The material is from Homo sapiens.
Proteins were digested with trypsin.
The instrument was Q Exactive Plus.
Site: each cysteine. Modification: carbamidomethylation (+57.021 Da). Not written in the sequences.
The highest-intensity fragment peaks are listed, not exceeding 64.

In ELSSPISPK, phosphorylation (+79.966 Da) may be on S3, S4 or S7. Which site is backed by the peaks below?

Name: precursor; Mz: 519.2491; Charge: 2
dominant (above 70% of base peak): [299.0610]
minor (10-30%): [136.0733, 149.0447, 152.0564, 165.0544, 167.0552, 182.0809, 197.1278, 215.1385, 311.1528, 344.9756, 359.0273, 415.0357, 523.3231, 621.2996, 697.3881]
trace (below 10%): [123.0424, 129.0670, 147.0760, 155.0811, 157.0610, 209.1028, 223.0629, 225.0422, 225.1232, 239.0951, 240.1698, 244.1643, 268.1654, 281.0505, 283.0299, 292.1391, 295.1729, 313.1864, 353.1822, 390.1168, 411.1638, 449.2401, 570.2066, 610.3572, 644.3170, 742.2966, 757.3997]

Site assignment: S7 (ELSSPIS(+79.97)PK). S7, not S4, is consistent with y5++ at 311.1528, y3+ at 411.1638 and y5+ at 621.2996. Evidence: y5++ at 311.1528, y3+ at 411.1638 and y5+ at 621.2996. Fits S7. Does not fit S3.

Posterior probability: 99%
Peaks accounted for:
215.1385: a2+
225.1232: b2-H2O+
244.1643: y2+
311.1528: y5++
313.1864: y3-H3PO4+
411.1638: y3+
523.3231: y5-H3PO4+
610.3572: y6-H3PO4+
621.2996: y5+
697.3881: y7-H3PO4+